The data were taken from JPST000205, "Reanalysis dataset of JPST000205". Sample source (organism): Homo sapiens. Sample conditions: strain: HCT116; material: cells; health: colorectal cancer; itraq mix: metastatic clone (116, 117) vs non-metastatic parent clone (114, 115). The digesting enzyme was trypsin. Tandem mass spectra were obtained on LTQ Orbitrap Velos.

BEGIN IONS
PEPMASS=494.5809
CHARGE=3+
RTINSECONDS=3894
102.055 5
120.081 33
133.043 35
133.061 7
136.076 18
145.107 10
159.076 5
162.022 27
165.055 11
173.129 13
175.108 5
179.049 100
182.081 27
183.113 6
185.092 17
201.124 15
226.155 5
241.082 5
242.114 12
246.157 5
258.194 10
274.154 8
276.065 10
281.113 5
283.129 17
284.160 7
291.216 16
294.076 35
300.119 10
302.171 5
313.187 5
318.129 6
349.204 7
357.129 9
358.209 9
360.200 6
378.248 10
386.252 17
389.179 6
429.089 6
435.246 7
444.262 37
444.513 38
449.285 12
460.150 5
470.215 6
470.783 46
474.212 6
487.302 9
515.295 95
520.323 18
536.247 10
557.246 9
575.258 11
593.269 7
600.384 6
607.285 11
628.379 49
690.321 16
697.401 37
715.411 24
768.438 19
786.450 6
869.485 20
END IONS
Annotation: 102.055 immonium E | 133.043 immonium C(cam) | 159.076 int. SA | 173.129 int. LS-CO | 179.049 y1 | 183.113 int. LS-H2O | 201.124 int. LS | 258.194 b1 | 276.065 y2-H2O | 284.160 int. TVT-H2O | 294.076 y2 | 300.119 int. TTD-H2O | 302.171 int. TVT | 318.129 int. TTD | 386.252 b2 | 487.302 a3 | 515.295 b3 | 600.384 a4 | 628.379 b4 | 697.401 b5-H2O | 715.411 b5 | 768.438 b6-H2O | 786.450 b6 | 869.485 b7-H2O
Proposed peptide: (itraq4)-IQELSATVTTDC(cam)
Match probability: 99%
Mods: an iTRAQ 4-plex tag on the N-terminus and carbamidomethylation on C12
Chemical formula: C58[13C]3H104N15[15N]O24S
Calculated mass: 1480.7201 Da
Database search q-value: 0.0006
Species: Homo sapiens
Residues whose order the peaks leave open: T7-T10